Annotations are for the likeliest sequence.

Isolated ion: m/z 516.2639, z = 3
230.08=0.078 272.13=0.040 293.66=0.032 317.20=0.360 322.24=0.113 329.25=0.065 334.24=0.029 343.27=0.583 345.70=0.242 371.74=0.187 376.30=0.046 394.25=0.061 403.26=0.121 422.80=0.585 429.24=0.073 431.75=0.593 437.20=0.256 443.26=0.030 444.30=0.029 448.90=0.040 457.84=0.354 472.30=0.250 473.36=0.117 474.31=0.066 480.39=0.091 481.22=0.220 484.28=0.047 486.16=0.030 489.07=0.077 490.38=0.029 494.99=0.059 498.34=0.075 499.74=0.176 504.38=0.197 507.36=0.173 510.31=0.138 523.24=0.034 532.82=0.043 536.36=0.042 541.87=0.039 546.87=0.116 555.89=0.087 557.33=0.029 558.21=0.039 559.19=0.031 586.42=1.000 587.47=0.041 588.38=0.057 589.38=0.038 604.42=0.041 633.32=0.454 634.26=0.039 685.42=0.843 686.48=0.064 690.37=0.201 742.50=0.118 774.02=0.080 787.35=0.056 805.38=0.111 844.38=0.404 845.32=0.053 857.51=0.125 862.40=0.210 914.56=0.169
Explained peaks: 322.24 = y2 | 437.20 = y3 | 536.36 = y4 | 633.32 = y5 | 317.20 = y5++ | 690.37 = y6 | 345.70 = y6++ | 805.38 = y7 | 403.26 = y7++ | 862.40 = y8 | 431.75 = y8++ | 481.22 = y9++ | 586.42 = b4 | 685.42 = b5 | 343.27 = b5++ | 742.50 = b6 | 371.74 = b6++ | 857.51 = b7 | 429.24 = b7++ | 914.56 = b8 | 457.84 = b8++ | 555.89 = b10++ | 787.35 = y7-H2O | 472.30 = y9-H2O++ | 546.87 = b10-H2O++ | 510.31 = parent-H2O+++ | 587.47 = b4 13C | 634.26 = y5 13C | 686.48 = b5 13C
Best candidate: [+229.1629]-GEGLVGDGPVDM[+15.9949]R
Conf.: very high, 99%
Mods: a TMT 6/10/11-plex tag on the N-terminus and oxidation on M12; Monoisotopic mass: 1545.7660 Da; Matched intensity: 70%; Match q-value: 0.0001; Protein: Transcriptional repressor p66-alpha (GATAD2A, Q86YP4); Protein's organism: Homo sapiens; Observed mass: 1545.770 Da

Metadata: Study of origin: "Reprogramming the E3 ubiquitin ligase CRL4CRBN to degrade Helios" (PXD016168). Material from Homo sapiens was analysed. The sample: run type: fraction series; strain: Jurkat; material: cells; health: T-cell acute lymphoblastic leukemia cell line; time: 4 hours; tmt channels: vehicle (DMSO) x3, ALV1 1 µM, ALV2 1 µM; fraction: 8. Digestion enzyme: trypsin. The mass spectrometer used was Orbitrap Fusion Lumos, with CID as the fragmentation method. Low-resolution MS/MS; allow 0.5 m/z on fragment masses.